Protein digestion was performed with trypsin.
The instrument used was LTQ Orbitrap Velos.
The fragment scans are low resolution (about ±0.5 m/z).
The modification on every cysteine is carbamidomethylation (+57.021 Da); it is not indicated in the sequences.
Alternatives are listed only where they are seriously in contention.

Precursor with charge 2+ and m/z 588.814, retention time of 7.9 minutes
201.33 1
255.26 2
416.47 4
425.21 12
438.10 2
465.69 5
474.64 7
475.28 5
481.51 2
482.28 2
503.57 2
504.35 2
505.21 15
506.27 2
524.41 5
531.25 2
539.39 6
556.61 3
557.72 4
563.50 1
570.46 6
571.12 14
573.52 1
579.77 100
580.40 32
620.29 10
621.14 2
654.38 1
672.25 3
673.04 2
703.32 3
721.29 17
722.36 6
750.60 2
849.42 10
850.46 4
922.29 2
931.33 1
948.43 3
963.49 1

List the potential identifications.
EVVKTDSAATR [99%]

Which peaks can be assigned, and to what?
425.21 (y8^2); 465.69 (y9-18^2); 474.64 (y9^2); 505.21 (y5); 506.27 (y5 13C); 524.41 (y10^2); 539.39 (b5-18); 579.77 (parent-18^2); 620.29 (y6); 621.14 (y6 13C); 672.25 (b6); 703.32 (y7-18); 721.29 (y7); 722.36 (y7 13C); 849.42 (y8); 850.46 (y8 13C); 948.43 (y9)